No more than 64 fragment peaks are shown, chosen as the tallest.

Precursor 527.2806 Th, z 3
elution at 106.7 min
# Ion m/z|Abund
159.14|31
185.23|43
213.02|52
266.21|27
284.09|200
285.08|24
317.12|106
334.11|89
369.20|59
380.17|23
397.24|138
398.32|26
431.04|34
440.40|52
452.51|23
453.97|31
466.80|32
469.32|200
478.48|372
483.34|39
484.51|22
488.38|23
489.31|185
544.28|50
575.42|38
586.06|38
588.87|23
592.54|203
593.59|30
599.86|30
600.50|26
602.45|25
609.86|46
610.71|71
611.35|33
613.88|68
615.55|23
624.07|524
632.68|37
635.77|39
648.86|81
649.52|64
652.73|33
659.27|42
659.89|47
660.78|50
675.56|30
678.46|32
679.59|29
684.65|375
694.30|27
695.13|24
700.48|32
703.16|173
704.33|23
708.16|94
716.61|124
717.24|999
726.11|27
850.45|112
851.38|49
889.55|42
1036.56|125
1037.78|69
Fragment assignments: 334.11: y(2) | 1036.56: y(8) | 592.54: y(9)(2+) | 648.86: y(10)(2+) | 684.65: y(11)(2+) | 489.31: y(12)(3+) | 213.02: b(2) | 284.09: b(3) | 397.24: b(4) | 544.28: b(5) | 700.48: b(6) | 624.07: b(11)(2+) | 717.24: b(12)(2+) | 478.48: b(12)(3+) | 317.12: y(2)-17 | 708.16: b(12)-18(2+) | 159.14: W immonium | 398.32: b(4) isotope
Interpretation: DPAIFRKLAAYWE (0.99)
Mods: none; Calculated mass: 1578.8195 Da; Precursor error: +0.3 ppm; Cleavages seen: 8 of 12; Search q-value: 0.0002; Protein: Probable cysteine--tRNA ligase (SPAC29E6.06c, Q09860); Position in protein: 214-226; Organism: Schizosaccharomyces pombe; Measured neutral mass: 1578.820 Da; Order not shown by the fragments: K7-Y11

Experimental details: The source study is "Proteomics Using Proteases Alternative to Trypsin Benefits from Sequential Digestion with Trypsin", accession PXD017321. The sample material stems from Schizosaccharomyces pombe OY26. Mass spectrometer LTQ Orbitrap Elite, fragmentation CID. Low-resolution MS/MS; allow 0.5 m/z on fragment masses.